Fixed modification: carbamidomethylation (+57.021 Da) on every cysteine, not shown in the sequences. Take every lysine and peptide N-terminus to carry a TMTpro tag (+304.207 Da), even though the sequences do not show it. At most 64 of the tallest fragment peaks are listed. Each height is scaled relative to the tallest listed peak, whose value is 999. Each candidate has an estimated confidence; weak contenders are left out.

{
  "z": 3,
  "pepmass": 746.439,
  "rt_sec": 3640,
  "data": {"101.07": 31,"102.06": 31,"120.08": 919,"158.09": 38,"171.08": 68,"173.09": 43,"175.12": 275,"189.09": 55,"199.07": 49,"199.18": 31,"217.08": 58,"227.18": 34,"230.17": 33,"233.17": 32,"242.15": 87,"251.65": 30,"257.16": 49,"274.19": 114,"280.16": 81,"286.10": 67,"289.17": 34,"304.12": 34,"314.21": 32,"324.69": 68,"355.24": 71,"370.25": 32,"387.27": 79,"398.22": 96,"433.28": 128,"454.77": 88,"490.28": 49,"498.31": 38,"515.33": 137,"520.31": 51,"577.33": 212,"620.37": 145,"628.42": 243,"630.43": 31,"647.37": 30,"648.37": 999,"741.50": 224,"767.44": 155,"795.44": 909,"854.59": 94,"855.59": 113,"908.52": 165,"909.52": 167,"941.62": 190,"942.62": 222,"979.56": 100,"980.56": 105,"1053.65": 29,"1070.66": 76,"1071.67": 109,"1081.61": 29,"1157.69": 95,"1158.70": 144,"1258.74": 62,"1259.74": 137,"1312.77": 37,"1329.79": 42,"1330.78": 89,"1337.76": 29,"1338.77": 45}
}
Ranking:
- QSGAFLATSESLILQLVR	near certain
Modifications: only the fixed ones | Formula: C94[13C]7H170N24[15N]2O30 | Intensity explained: 83% | Cleavages seen: 17 of 17 | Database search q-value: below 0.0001 | From protein: Isochorismatase domain-containing protein 2A (Isoc2a, P85094) | Position in protein: 153-170 | Species: Mus musculus | Stretches of unproven order: none
Marked peaks: imm(Q) (101.07) | imm(E) (102.06) | imm(F) (120.08) | y1-NH3 (158.09) | internal-TS-H2O (171.08) | internal-AT (173.09) | y1 (175.12) | internal-TS (189.09) | internal-SE-H2O (199.07) | internal-LI-CO (199.18) | internal-SE (217.08) | internal-LI (227.18) | internal-LQ (242.15) | y2-NH3 (257.16) | y2 (274.19) | internal-SES-H2O (286.10) | internal-SES (304.12) | internal-SLI (314.21) | internal-ILQ (355.24) | y3-NH3 (370.25) | y3 (387.27) | b1 (433.28) | y4-NH3 (498.31) | y4 (515.33) | b2 (520.31) | b3 (577.33) | a4 (620.37) | y5 (628.42) | b4 (648.37) | y6 (741.50) | a5 (767.44) | b5 (795.44) | y7 (854.59) | b6 (908.52) | b6 13C (909.52) | y8 (941.62) | y8 13C (942.62) | b7 (979.56) | b7 13C (980.56) | y9 (1070.66) | y10 (1157.69) | y11 (1258.74)

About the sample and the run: The biological source of the sample is Mus musculus. Experimental condition: material: medial prefrontal cortex. The protein sample was treated with trypsin for digestion. Instrument: Orbitrap Fusion Lumos.